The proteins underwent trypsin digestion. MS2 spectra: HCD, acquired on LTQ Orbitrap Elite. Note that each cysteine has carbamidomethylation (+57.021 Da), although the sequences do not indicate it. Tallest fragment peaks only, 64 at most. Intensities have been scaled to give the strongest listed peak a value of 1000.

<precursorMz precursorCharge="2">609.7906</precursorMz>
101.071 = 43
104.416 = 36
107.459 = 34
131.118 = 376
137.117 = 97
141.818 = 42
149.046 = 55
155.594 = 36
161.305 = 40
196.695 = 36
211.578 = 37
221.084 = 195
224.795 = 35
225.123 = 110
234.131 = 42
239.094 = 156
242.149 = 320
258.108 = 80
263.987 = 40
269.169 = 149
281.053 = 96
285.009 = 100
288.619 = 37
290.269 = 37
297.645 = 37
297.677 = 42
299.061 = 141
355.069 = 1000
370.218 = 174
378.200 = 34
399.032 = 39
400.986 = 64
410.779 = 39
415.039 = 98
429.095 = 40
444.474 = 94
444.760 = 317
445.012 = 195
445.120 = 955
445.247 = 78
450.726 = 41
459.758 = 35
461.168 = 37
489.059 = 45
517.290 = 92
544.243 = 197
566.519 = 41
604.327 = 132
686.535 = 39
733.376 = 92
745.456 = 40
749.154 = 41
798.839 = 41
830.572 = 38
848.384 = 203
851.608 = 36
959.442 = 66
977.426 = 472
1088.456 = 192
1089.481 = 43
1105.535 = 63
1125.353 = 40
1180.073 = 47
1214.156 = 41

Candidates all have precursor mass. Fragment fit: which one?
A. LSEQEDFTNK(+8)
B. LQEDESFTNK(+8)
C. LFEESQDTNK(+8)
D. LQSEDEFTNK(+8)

LQEDESFTNK(+8), option B. Count the b and y ions that match: 3 for A, 7 for B, 2 for C and 5 for D.

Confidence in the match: 0.99
Identified fragments: 101.071 is imm(Q); 137.117 is y1-H2O; 225.123 is b2-NH3; 242.149 is b2; 269.169 is y2; 370.218 is y3; 517.290 is y4; 544.243 is y9-H2O 2+; 604.327 is y5; 848.384 is y7; 977.426 is y8; 1088.456 is y9-NH3